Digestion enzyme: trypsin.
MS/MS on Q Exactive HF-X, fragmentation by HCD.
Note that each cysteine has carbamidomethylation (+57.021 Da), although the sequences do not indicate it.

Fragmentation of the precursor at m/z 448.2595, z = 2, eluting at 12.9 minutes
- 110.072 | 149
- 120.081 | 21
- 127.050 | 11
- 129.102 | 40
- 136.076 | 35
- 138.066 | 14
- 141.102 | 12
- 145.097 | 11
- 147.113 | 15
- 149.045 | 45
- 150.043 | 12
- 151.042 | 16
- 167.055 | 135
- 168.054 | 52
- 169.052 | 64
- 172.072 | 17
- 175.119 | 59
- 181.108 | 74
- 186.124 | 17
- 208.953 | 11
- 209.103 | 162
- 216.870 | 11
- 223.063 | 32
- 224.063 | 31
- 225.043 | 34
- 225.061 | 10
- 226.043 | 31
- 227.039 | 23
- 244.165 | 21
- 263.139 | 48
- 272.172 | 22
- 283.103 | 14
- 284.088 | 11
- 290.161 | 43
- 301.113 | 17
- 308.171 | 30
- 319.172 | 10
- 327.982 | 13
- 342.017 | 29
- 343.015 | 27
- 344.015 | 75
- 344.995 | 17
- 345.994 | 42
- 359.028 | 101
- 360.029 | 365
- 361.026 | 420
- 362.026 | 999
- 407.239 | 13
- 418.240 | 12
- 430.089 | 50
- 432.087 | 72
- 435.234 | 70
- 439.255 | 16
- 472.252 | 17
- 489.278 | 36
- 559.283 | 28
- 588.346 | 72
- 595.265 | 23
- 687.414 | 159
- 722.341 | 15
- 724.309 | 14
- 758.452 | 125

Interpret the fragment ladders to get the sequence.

With m/z 448.2595 and charge 2+, the precursor has a neutral mass of 894.504 Da.

Take water plus a proton (19.018) as the start and read the y series from the C-terminus:
y1 175.119: +156.101 = R
y3 319.172: +144.053 = a gap consistent with G + S
y4 418.240: +99.068 = V
y5 489.278: +71.038 = A
y6 588.346: +99.068 = V
y7 687.414: +99.068 = V
y8 758.452: +71.038 = A
The last y ion falls 137.06 short of MH+, which corresponds to H

b ladder, starting at 1.007 for a proton, read from the N-terminus:
b2 209.103: +208.096 = a gap consistent with A + H
b3 308.171: +99.068 = V
b4 407.239: +99.068 = V

Putting the steps together: HAVVAV(144.053 Da)R. This is not a full sequence.

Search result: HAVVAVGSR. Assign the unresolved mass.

Gap 144.053 -> GS (144.053)
Total: 894.504 Da calculated, 894.504 Da from the precursor.

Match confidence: 99%
Assigned peaks: 110.072 immonium H, 175.119 y(1), 181.108 a(2), 209.103 b(2), 290.161 b(3)-H2O, 308.171 b(3), 319.172 y(3), 407.239 b(4), 418.240 y(4), 439.255 p-H2O++, 472.252 y(5)-NH3, 489.278 y(5), 588.346 y(6), 687.414 y(7), 758.452 y(8)